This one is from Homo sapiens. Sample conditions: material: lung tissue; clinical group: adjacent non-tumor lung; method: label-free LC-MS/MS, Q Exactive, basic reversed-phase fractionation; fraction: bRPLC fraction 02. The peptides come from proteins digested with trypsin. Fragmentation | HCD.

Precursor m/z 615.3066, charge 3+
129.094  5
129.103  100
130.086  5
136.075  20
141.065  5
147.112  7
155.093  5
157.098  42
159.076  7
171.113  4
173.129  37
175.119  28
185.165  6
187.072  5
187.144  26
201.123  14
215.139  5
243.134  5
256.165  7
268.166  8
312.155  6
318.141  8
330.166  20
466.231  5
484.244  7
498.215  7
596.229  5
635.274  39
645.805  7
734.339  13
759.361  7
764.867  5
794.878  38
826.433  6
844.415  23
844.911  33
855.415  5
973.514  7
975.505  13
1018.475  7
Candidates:
#1 [Carbamyl]-IVALDRDFHVHC[Carbamidomethyl]YR | 0.99
PTMs: carbamylation on the N-terminus and carbamidomethylation on C12; Formula: C81H122N26O22S; Calculated mass: 1842.8948 Da; Error: +1.7 ppm; Explained intensity: 64%; Bonds covered: 9 of 13; Protein match: Lipoma-preferred partner (LPP, Q93052); Species: Homo sapiens; Measured neutral mass: 1842.898 Da
Annotated peaks:
129.094  5 "unassigned"
129.103  100 "a1"
130.086  5 "unassigned"
136.075  20 "Y immonium"
141.065  5 "unassigned"
147.112  7 "unassigned"
155.093  5 "unassigned"
157.098  42 "b1"
159.076  7 "unassigned"
171.113  4 "internal VA"
173.129  37 "unassigned"
175.119  28 "y1"
185.165  6 "unassigned"
187.072  5 "unassigned"
187.144  26 "unassigned"
201.123  14 "unassigned"
215.139  5 "unassigned"
243.134  5 "unassigned"
256.165  7 "b2"
268.166  8 "unassigned"
312.155  6 "unassigned"
318.141  8 "y4++"
330.166  20 "unassigned"
466.231  5 "unassigned"
484.244  7 "unassigned"
498.215  7 "y3"
596.229  5 "unassigned"
635.274  39 "y4"
645.805  7 "unassigned"
734.339  13 "y5"
759.361  7 "y11++"
764.867  5 "unassigned"
794.878  38 "y12++"
826.433  6 "unassigned"
844.415  23 "y13++"
844.911  33 "y13++ isotope"
855.415  5 "unassigned"
973.514  7 "b8"
975.505  13 "unassigned"
1018.475  7 "y7"